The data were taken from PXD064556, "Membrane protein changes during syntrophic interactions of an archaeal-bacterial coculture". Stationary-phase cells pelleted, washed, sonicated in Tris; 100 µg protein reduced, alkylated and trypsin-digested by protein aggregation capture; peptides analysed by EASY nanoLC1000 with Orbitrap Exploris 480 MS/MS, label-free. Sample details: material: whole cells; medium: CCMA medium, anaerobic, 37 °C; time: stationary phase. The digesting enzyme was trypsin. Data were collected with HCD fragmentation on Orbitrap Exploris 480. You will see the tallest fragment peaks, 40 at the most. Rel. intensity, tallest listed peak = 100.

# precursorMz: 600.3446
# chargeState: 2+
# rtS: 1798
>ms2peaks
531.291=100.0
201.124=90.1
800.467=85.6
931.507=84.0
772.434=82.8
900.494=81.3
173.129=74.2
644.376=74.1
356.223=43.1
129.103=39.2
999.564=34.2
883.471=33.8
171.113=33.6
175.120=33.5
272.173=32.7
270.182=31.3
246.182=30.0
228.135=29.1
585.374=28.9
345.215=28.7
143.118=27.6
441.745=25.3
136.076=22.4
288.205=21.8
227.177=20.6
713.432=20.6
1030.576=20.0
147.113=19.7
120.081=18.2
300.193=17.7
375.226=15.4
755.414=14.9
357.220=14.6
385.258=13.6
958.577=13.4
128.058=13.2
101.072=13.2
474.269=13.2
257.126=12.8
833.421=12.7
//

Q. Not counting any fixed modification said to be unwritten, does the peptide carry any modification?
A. Negative.

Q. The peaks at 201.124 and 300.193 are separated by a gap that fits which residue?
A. The two peaks differ by 99.069; this matches valine (V), residue mass 99.068.

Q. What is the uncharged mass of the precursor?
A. Neutral mass = 2 × (m/z − 1.00728) = 1198.675 Da.

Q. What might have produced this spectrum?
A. SLVQQLGGELR
Confidence: very high

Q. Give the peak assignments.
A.
m/z 531.291: y5+
m/z 201.124: b2+
m/z 772.434: y7+
m/z 900.494: y8+
m/z 173.129: a2+
m/z 644.376: y6+
m/z 999.564: y9+
m/z 883.471: y8-NH3+
m/z 171.113: LG internal
m/z 175.120: y1+
m/z 228.135: VQ internal
m/z 143.118: LG-CO internal
m/z 441.745: y8-H2O++
m/z 288.205: y2+
m/z 300.193: b3+
m/z 755.414: y7-NH3+
m/z 101.072: Q immonium
m/z 474.269: y4+
m/z 257.126: QQ internal